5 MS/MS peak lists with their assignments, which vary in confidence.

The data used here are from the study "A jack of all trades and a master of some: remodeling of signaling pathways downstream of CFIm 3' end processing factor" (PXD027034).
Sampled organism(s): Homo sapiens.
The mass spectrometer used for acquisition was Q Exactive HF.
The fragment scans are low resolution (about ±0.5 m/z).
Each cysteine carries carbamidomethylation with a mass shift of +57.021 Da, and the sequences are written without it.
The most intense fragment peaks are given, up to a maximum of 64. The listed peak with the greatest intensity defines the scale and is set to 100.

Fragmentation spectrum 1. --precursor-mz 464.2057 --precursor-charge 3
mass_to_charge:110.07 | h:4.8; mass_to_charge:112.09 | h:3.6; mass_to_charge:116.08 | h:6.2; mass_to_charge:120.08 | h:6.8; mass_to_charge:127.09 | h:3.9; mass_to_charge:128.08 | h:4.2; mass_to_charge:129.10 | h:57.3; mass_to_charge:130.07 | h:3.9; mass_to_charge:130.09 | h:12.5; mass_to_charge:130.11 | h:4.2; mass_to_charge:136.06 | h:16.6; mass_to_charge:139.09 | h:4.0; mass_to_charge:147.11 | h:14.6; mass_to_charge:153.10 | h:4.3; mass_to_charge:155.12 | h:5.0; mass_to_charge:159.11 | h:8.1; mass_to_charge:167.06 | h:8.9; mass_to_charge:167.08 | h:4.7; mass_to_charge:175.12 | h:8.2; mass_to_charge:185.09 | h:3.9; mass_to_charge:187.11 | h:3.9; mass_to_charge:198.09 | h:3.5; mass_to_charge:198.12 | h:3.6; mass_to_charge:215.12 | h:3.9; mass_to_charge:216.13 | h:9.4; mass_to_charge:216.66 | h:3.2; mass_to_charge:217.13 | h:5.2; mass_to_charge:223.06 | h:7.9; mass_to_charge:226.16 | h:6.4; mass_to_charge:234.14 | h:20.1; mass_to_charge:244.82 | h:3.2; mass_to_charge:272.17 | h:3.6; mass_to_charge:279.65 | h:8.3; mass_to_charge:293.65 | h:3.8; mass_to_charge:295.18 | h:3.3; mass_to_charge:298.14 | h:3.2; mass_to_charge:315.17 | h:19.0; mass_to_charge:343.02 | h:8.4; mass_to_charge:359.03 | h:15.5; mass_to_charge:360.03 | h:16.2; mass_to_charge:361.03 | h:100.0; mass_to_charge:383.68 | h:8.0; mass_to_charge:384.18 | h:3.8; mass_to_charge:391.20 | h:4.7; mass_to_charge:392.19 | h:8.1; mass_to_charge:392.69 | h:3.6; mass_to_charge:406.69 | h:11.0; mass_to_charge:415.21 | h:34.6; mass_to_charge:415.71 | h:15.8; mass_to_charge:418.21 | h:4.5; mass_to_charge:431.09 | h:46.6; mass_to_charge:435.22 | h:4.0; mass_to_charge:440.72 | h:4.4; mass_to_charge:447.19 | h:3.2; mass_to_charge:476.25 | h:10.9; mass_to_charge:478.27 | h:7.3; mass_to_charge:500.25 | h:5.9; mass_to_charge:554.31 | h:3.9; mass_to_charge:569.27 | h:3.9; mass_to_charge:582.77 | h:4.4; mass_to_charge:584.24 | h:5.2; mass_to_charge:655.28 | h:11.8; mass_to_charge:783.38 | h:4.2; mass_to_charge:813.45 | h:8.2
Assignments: 147.11 -> y1 +K, 392.19 -> y4 +TSG, 226.16 -> b2 +KP, 415.21 -> b7++, 129.10 -> y1-H2O, 813.45 -> y9-H3PO4, 295.18 -> b3-H3PO4, 198.12 -> a2, 431.09 -> precursor-H3PO4+++
Candidate: KPS(+79.97)SAT(+79.97)PVATSGK
Chance of being right: 0.35
Other possibilities: KPSS(+79.97)AT(+79.97)PVATSGK - 0.25; KPSSAT(+79.97)PVAT(+79.97)SGK - 0.20; KPSSAT(+79.97)PVATS(+79.97)GK - 0.05
The doubt is over which residue is modified.

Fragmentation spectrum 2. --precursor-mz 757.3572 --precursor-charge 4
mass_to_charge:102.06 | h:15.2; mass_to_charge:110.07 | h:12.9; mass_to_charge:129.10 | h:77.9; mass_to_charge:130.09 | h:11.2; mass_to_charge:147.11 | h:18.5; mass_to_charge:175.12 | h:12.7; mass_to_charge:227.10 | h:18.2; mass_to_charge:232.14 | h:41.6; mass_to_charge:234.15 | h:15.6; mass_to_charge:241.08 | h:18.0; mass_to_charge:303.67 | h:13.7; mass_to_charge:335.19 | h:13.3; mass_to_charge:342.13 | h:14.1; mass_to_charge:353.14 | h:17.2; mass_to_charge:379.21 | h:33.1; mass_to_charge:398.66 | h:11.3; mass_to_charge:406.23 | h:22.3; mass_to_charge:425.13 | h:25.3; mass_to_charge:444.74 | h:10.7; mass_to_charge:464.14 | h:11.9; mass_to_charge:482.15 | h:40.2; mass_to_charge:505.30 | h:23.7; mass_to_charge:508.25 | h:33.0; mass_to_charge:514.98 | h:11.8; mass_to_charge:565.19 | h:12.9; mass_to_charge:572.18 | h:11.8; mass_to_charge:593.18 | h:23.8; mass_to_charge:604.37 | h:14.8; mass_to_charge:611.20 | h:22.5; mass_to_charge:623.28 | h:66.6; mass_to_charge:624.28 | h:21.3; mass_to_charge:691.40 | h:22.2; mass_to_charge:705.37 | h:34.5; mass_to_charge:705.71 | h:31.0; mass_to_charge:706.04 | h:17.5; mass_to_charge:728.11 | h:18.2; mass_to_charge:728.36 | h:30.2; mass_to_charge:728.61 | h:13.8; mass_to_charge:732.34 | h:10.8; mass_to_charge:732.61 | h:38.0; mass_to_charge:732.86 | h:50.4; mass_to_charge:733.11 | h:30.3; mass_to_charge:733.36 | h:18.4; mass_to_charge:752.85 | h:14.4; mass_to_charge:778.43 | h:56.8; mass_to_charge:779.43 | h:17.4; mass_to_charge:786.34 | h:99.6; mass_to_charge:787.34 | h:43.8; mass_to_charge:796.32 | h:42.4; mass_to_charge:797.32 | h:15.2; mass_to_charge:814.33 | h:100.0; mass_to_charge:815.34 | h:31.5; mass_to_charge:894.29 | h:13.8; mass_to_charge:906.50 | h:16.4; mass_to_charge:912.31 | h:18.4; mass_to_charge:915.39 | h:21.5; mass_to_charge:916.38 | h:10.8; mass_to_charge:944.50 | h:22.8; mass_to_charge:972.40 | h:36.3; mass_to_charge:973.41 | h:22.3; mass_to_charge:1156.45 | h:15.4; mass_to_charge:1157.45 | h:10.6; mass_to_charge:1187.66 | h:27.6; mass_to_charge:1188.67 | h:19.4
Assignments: none made
Candidate: no confident match

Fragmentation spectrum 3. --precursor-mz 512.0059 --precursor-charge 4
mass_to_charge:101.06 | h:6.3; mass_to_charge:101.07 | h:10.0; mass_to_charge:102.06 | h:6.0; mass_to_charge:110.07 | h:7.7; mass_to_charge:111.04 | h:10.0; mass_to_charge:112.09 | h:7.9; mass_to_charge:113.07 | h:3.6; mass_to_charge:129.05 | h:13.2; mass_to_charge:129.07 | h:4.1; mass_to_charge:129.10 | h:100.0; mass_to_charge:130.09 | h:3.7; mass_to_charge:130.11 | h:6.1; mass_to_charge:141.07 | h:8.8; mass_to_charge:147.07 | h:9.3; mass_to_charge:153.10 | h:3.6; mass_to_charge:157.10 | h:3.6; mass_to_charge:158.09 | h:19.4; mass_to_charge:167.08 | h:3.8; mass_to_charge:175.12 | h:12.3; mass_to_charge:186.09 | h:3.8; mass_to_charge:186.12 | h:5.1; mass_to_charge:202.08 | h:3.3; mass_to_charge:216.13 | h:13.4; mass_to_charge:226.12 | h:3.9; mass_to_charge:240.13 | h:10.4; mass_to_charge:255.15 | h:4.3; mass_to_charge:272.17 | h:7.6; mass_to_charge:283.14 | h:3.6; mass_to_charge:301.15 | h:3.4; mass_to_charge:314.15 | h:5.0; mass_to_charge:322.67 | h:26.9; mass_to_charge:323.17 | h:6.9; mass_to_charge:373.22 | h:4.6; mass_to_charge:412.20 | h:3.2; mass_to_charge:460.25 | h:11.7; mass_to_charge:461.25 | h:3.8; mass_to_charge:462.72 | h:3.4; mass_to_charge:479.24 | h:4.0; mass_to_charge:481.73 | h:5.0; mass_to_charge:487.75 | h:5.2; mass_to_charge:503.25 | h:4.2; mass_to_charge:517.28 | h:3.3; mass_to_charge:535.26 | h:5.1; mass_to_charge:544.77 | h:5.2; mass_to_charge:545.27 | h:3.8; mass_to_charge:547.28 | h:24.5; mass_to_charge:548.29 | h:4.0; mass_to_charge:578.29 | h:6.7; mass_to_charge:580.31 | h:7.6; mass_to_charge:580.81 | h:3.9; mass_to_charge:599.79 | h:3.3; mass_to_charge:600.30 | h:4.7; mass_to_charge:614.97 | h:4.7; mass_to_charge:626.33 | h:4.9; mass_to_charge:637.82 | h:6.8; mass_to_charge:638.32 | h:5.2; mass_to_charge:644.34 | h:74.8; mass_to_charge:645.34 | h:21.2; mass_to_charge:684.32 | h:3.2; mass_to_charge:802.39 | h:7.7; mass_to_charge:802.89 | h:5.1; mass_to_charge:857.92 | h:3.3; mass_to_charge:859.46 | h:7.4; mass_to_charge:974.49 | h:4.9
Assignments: 147.07 -> y1 +K, 314.15 -> y2 +S(+79.97), 301.15 -> b3 +KTA, 129.10 -> y1-H2O, 216.13 -> y2-H3PO4, 323.17 -> y6-H3PO4++, 859.46 -> y16-H3PO4++, 283.14 -> b3-H2O, 101.07 -> a1, 202.08 -> a2
Candidate: KTAIEDSIQTSKM(+15.99)GKPS(+79.97)K
Chance of being right: 0.85
Other possibilities: KTAIEDSIQTS(+79.97)KM(+15.99)GKPSK - 0.05; KTAIEDSIQT(+79.97)SKM(+15.99)GKPSK - 0.05
The doubt is over which residue is modified.

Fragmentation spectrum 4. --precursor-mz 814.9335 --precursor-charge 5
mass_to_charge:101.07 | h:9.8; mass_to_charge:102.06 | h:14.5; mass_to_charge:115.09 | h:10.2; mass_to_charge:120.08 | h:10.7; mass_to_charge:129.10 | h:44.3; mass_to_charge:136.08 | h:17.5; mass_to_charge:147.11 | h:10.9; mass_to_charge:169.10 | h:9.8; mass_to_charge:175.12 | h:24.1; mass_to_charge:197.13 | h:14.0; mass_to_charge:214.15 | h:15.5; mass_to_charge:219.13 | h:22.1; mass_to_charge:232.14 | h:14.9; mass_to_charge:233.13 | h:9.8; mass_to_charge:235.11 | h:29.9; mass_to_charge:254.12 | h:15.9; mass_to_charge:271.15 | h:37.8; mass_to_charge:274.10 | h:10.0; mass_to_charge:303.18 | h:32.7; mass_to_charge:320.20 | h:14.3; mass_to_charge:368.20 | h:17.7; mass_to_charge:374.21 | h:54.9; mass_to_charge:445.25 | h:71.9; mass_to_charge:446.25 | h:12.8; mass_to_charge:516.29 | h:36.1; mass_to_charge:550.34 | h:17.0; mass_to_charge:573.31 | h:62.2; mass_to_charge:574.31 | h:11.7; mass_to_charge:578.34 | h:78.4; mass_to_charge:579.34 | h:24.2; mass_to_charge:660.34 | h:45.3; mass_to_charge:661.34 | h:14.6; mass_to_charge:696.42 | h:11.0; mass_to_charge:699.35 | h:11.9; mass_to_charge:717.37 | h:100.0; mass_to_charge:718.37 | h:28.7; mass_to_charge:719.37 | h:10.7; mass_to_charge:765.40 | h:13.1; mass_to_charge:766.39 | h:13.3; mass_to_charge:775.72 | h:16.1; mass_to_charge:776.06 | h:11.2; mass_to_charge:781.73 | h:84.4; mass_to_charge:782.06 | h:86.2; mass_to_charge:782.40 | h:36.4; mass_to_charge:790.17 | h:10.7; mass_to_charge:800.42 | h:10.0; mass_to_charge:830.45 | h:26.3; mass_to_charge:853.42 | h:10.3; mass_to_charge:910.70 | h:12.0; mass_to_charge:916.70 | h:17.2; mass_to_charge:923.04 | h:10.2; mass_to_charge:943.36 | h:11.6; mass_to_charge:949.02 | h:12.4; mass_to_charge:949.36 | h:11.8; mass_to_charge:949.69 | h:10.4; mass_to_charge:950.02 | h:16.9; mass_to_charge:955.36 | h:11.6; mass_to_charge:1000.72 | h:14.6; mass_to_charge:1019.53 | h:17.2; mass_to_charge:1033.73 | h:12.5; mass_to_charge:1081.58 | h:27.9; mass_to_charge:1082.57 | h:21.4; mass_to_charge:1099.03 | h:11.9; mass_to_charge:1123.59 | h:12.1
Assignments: none made
Candidate: unassigned

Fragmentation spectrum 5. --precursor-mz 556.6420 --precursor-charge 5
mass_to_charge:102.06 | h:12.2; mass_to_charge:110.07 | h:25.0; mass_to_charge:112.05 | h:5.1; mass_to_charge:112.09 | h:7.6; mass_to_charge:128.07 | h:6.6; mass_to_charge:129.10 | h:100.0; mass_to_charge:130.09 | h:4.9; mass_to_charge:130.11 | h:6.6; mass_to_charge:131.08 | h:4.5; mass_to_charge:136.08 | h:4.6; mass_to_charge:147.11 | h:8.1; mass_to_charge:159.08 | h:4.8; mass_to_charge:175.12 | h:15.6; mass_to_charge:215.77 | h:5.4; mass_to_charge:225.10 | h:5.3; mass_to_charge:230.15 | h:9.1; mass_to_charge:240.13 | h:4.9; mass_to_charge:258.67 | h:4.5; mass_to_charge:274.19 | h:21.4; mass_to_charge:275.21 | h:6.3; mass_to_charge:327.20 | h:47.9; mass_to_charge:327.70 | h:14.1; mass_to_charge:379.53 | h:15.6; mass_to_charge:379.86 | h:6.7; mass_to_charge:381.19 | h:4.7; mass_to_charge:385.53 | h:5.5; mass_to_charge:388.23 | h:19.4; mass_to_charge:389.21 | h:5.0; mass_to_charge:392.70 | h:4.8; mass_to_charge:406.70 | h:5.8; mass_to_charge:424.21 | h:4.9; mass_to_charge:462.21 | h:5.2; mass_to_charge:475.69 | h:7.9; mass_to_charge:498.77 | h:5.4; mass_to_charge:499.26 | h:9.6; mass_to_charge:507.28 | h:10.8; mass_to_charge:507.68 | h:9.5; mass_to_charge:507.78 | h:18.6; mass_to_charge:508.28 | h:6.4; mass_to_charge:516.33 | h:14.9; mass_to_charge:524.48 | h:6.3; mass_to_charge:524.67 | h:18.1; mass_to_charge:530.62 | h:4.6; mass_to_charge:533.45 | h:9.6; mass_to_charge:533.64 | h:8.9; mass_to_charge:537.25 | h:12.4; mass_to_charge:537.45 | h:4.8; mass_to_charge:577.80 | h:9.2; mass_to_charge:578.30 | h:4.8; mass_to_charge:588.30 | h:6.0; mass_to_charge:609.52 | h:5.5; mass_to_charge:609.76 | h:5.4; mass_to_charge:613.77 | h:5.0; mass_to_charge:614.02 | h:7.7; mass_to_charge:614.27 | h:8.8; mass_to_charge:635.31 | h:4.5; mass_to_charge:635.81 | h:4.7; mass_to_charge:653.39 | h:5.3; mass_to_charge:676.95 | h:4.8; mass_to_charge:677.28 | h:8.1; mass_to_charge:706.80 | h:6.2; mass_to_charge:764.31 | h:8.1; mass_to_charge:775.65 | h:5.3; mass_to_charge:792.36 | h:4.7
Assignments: none made
Candidate: no confident match